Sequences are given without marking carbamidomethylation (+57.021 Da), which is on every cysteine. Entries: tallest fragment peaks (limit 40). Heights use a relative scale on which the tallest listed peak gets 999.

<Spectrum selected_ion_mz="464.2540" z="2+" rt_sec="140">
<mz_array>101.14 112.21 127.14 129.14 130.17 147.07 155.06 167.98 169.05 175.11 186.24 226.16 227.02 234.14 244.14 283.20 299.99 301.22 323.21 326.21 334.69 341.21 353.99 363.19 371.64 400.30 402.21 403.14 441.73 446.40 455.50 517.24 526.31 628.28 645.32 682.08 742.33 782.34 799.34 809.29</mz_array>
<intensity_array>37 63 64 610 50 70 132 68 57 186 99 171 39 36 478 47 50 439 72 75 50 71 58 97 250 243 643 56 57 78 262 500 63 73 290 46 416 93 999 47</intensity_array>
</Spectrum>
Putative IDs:
#1 KGPQDGVAR | 95%
#2 KGPQASSPR | 5%
Modified residues: none; Chemical formula: C38H66N14O13; Cleavages seen: 6 of 8; Precursor neutral mass: 926.493 Da; Residues the ladder does not order: G6-A8
Ion assignments for the leading candidate: a1+ = 101.14, b2-H2O+ = 167.98, y1+ = 175.11, b2+ = 186.24, b3+ = 283.20, y6++ = 323.21, y7++ = 371.64, y8++ = 400.30, y4+ = 402.21, y4+ isotope = 403.14, p-H2O++ = 455.50, y5+ = 517.24, b5+ = 526.31, y6-NH3+ = 628.28, y6+ = 645.32, y7+ = 742.33, y8-NH3+ = 782.34, y8+ = 799.34

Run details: The protease here was trypsin. The experiment used Orbitrap Fusion Lumos as its mass spectrometer. Fragment m/z values are accurate only to about 0.5.